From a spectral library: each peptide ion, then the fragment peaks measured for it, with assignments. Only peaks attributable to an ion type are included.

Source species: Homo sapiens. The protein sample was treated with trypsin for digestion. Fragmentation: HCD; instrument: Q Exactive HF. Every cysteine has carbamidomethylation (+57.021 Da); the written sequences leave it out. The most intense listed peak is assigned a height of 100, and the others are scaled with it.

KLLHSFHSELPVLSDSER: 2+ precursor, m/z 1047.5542
902.4567;100 [y8] 1368.6830;84 [y12] 1231.6169;71 [y11] 1038.5453;69 [parent-H2O++] 1602.7671;67 [y14]
870.4203;61 [y15++] 175.1193;58 [y1] 391.1922;57 [y3] 1516.7550;56 [y13 isotope] 1515.7487;48 [y13]
492.3292;41 [b4] 726.4261;21 [b6] 926.9575;20 [y16++] 579.3641;17 [b5] 593.2603;17 [y5]
1079.5624;16 [b9] 251.1501;15 [int. LH] 863.4964;14 [b7] 706.3418;13 [y6]
Match confidence: high, 99%

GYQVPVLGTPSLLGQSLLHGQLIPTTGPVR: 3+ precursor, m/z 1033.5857
349.1505;100 [b3] 727.4092;88 [y7] 1326.2773;78 [y26++] 1092.6307;51 [y21++] 1138.6617;49 [y11]
1172.1672;39 [y23++ isotope] 1275.7257;38 [y12] 1228.7139;31 [y24++ isotope] 221.0922;28 [b2] 1773.9857;27 [y17]
1317.7632;21 [y26-NH3++] 1171.6724;20 [y23++] 1228.2150;19 [y24++] 1388.7900;16 [y13] 448.2201;14 [b4]
1588.8940;13 [y15] 468.2830;13 [y9-H2O++] 1317.2711;12 [y26-H2O++] 1163.1676;10 [y23-NH3++] 840.5007;10 [y8]
1887.0938;10 [y18] 944.0448;10 [y18++] 2184.2407;6 [y21] 953.5787;6 [y9] 428.2601;5 [y4]
710.3824;5 [y7-NH3] 757.4249;5 [b7] 298.1770;5 [int. PSL] 367.2347;5 [int. PVLG] 321.1554;5 [a3]
228.1340;4 [int. QV] 420.2239;4 [a4]
Match confidence: high, 99%

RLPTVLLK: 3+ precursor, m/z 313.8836
70.0659;100 [imm. P] 86.0971;75 [imm. L/I] 72.0816;67 [imm. V] 270.1925;65 [b2] 147.1127;46 [y1]
84.0815;30 [imm. K-NH3] 129.1024;27 [y1-H2O] 260.1964;27 [y2] 130.0863;27 [y1-NH3] 242.1981;24 [a2]
468.2940;18 [b4] 450.2828;18 [b4-H2O] 373.2806;13 [y3] 199.1805;13 [int. LL-CO] 440.2983;9 [a4]
185.1648;7 [int. VL-CO] 213.1595;7 [int. VL] 472.3482;5 [y4] 549.3508;5 [b5-H2O] 183.1485;3 [int. LP-CO]
112.0873;3 [imm. R-NH3] 253.1660;3 [b2-NH3] 173.1279;2 [int. TV-CO] 227.1756;2 [int. LL] 211.1440;2 [int. LP]
175.1187;2 [b3-H2O++] 101.1080;2 [imm. K] 201.1234;1 [int. TV] 183.1133;1 [int. TV-H2O]
Match confidence: high, 98%